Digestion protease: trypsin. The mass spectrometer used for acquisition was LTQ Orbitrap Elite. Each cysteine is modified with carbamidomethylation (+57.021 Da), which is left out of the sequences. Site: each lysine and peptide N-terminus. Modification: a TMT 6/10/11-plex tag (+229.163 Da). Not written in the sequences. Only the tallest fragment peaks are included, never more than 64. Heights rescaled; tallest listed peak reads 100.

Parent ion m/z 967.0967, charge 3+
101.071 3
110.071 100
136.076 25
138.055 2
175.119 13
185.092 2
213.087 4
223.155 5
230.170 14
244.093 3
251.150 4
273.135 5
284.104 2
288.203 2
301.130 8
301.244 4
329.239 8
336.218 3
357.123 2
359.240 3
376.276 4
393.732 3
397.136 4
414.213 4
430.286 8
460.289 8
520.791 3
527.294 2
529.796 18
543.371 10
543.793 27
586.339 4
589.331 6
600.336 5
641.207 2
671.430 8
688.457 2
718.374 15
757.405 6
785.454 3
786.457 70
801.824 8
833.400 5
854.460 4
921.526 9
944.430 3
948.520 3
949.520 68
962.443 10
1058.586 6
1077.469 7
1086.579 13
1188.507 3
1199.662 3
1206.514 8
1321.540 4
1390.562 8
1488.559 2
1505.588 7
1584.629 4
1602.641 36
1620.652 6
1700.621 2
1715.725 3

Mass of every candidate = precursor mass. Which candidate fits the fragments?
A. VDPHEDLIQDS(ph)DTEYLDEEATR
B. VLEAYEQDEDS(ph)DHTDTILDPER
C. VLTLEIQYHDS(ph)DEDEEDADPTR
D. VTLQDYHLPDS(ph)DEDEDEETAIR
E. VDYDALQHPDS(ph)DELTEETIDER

Final answer: D, VTLQDYHLPDS(ph)DEDEDEETAIR. b and y ions matched: 3 for A, 2 for B, 4 for C, 22 for D and 2 for E.

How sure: confident
Explained peaks:
m/z 101.071: immonium Q
m/z 110.071: immonium H
m/z 136.076: immonium Y
m/z 175.119: y1
m/z 185.092: int. PD-28
m/z 213.087: int. PD
m/z 223.155: int. HL-28
m/z 230.170: whole tag
m/z 244.093: int. QD
m/z 251.150: int. HL
m/z 273.135: int. YH-28
m/z 288.203: y2
m/z 301.130: int. YH
m/z 301.244: a1
m/z 329.239: b1
m/z 359.240: y3
m/z 414.213: int. YHL
m/z 430.286: b2
m/z 460.289: y4
m/z 543.371: b3
m/z 543.793: b7^2
m/z 589.331: y5
m/z 600.336: b8^2
m/z 671.430: b4
m/z 718.374: y6
m/z 786.457: b5
m/z 801.824: y14-98^2
m/z 833.400: y7
m/z 921.526: a6
m/z 944.430: y8-18
m/z 949.520: b6
m/z 962.443: y8
m/z 1058.586: a7
m/z 1077.469: y9
m/z 1086.579: b7
m/z 1188.507: y10-18
m/z 1199.662: b8
m/z 1206.514: y10
m/z 1321.540: y11
m/z 1390.562: y12-98
m/z 1505.588: y13-98
m/z 1602.641: y14-98
m/z 1700.621: y14
m/z 1715.725: y15-98